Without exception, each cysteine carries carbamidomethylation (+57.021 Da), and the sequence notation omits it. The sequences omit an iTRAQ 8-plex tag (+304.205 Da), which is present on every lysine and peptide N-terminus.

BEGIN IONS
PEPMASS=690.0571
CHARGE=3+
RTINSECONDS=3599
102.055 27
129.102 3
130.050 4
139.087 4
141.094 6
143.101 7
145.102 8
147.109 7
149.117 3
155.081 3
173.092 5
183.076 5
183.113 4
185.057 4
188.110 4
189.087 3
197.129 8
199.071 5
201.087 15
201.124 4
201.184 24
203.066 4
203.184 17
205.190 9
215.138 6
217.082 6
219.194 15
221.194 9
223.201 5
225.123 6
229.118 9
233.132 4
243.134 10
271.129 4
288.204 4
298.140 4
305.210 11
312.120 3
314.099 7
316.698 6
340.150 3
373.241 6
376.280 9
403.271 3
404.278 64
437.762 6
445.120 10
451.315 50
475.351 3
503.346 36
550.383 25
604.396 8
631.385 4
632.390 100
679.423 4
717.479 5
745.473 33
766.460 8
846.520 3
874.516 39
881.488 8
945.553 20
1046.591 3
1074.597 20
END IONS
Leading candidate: VVEIEAEIDSEVK (prob. 0.99)
Modified residues: only the fixed ones | Formula: C77[13C]14H154N20[15N]2O31 | Theoretical neutral mass: 2067.1561 Da | Bonds covered: 12 of 12 | Source protein: Nuclear autoantigenic sperm protein (Nasp, Q66HD3) | Position in protein: 293-305 | Measured neutral mass: 2067.149 Da | Residues whose order the peaks leave open: none
Peak identities:
451.315 → y1+ +K
550.383 → y2+ +V
679.423 → y3+ +E
766.460 → y4+ +S
881.488 → y5+ +D
404.278 → b1+ +V
503.346 → b2+ +V
632.390 → b3+ +E
745.473 → b4+ +I
874.516 → b5+ +E
945.553 → b6+ +A
1074.597 → b7+ +E
376.280 → a1+
475.351 → a2+
604.396 → a3+
717.479 → a4+
846.520 → a5+
1046.591 → a7+
173.092 → EA-CO internal
183.076 → EA-H2O internal
185.057 → DS-H2O internal
189.087 → SE-CO internal
199.071 → SE-H2O internal
201.087 → EA internal
201.124 → VE-CO internal
203.066 → DS internal
215.138 → EI-CO internal
217.082 → SE internal
225.123 → EI-H2O internal
229.118 → VE internal
243.134 → EI internal
102.055 → immonium E
305.210 → cleaved tag

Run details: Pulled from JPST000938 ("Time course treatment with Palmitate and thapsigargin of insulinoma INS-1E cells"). Origin (species): Rattus rattus. Sample details: material: INS-1E insulinoma cells; strain: INS-1E. The digest was prepared with trypsin. The instrument was LTQ Orbitrap Velos, and the fragmentation method was HCD.